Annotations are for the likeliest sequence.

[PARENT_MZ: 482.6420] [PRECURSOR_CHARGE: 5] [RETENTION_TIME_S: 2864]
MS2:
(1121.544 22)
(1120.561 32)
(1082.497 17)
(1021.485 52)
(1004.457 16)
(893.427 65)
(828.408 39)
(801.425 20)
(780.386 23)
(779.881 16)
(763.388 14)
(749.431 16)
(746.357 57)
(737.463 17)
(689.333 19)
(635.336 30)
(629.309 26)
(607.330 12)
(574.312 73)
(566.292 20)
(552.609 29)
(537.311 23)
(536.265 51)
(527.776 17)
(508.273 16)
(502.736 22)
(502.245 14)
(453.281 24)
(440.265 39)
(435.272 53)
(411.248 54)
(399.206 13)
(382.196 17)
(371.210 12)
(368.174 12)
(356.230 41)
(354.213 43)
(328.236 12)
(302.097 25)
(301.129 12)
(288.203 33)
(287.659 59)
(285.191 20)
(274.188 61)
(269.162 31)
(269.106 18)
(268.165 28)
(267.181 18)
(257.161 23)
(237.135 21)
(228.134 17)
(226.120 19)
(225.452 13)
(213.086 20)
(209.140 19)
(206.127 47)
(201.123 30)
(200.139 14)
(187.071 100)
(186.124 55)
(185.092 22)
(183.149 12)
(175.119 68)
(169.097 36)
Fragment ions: y(1)+ (175.12) | y(2)+ (274.19) | y(3)+ (411.25) | y(3)++ (206.13) | y(4)+ (574.31) | y(4)++ (287.66) | y(5)+ (689.33) | y(6)+ (746.36) | y(7)+ (893.43) | y(8)+ (1021.49) | y(9)+ (1120.56) | y(10)++ (629.31) | y(13)++ (779.88) | y(14)++ (828.41) | y(14)+++ (552.61) | b(2)+ (187.07) | b(3)+ (302.10) | y(2)-NH3+ (257.16) | y(8)-NH3+ (1004.46) | y(8)-H2O++ (502.25) | y(8)-NH3++ (502.74) | int. PA (169.10) | int. DP-CO (185.09) | int. GK (186.12) | int. VQ-CO (200.14) | int. HV-CO (209.14) | int. DP (213.09) | int. PAG (226.12) | int. VQ (228.13) | int. HV (237.14) | int. PGL (268.17) | int. MH (269.11) | int. GKV (285.19) | int. YH (301.13) | int. PAGK (354.21) | int. AGKV (356.23) | int. MHV (368.17) | int. PGLM (399.21) | int. PAGKV (453.28) | int. PGLMH (536.27) | int. PGLMHV (635.34) | y(13)++ iso1 (780.39)
Suggested sequence: DADPAGKVPGLMHVQFGDYHVR (confident)
PTMs: none; Monoisotopic mass: 2408.1695 Da; Error: +1.7 ppm; Cleavages seen: 14 of 21; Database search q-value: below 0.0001; Residues the ladder does not order: D1-A2, P4-V8, G10-M12

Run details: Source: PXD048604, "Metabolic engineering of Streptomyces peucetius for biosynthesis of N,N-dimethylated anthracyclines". Sample: Streptomyces peucetius subsp. caesius. Digestion of the proteins employed trypsin. Tandem mass spectra were obtained on Q Exactive HF by means of HCD fragmentation.